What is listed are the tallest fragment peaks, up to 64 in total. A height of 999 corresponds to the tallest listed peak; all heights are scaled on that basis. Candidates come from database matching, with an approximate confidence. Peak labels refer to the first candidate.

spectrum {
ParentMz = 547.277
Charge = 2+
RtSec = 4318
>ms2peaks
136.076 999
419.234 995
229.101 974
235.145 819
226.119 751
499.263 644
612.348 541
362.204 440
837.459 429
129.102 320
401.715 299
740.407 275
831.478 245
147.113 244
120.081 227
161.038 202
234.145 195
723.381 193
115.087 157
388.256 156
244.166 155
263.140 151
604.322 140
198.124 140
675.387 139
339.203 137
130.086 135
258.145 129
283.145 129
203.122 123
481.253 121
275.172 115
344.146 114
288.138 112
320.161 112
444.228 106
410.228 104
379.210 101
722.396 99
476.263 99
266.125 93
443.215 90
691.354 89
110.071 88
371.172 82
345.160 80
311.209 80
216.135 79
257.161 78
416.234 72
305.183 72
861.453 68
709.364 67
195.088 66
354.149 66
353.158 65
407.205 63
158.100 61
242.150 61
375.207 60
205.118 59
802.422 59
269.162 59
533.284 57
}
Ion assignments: 147.113 -> y1; 234.145 -> y2; 305.183 -> y3; 362.204 -> y4; 499.263 -> y5; 612.348 -> y6; 740.407 -> y7; 837.459 -> y8; 419.234 -> y8(2+); 354.149 -> b3; 129.102 -> y1-18; 130.086 -> y1-17; 216.135 -> y2-18; 481.253 -> y5-18; 722.396 -> y7-18; 723.381 -> y7-17; 410.228 -> y8-18(2+); 229.101 -> a2; 195.088 -> HG internal; 198.124 -> PQ-28 internal; 226.119 -> PQ internal; 242.150 -> QI internal; 266.125 -> HGA internal; 339.203 -> IPQ internal; 353.158 -> HGAS internal; 379.210 -> QIH internal; 476.263 -> PQIH internal; 533.284 -> PQIHG internal; 604.322 -> PQIHGA internal; 110.071 -> imm(H)
Likeliest peptide: C(pyrocam)IPQIHGASK
ID confidence: 0.75
Neutral mass: 1092.539 Da

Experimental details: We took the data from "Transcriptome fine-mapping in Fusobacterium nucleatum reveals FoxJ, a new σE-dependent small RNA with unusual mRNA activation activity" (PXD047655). Species: Fusobacterium nucleatum subsp. nucleatum ATCC 23726. Conditions of this sample: strain: ATCC 23726; material: cells; genome: NZ_CP028109.1. Enzymatic digestion was performed using trypsin. MS instrument: Orbitrap Fusion | fragmentation: HCD.